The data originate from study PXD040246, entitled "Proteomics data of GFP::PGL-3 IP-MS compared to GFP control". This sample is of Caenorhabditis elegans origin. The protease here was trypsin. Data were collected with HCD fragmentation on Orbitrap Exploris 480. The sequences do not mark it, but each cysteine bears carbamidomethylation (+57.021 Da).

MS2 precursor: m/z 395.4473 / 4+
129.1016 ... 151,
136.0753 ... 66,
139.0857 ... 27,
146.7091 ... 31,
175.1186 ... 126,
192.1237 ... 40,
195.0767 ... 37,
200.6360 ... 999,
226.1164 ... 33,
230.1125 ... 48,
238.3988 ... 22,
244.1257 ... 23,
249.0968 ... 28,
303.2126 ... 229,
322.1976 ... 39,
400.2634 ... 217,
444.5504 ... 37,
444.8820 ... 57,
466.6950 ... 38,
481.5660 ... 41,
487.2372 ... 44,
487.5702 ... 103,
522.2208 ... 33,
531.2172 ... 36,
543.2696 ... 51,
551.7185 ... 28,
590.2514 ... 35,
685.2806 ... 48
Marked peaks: y1+ +R 175.12, y2+ +K 303.21, y3+ +P 400.26, y3++ 200.64, y5++ +KD 322.20, b2+ +TQ 230.11, b9++ 590.25, y3-NH3++ 192.12, int DK 244.13, int YDKD 522.22, immonium Y 136.08
Putative peptide: TQQHYYDKDPKR (high, 90%)
Mods: none; Protein match: Alpha-1,4 glucan phosphorylase (pygl-1, Q9N5U1); Location: 105-116; Stretches of unproven order: T1-Q2, Q3-D7, K8-D9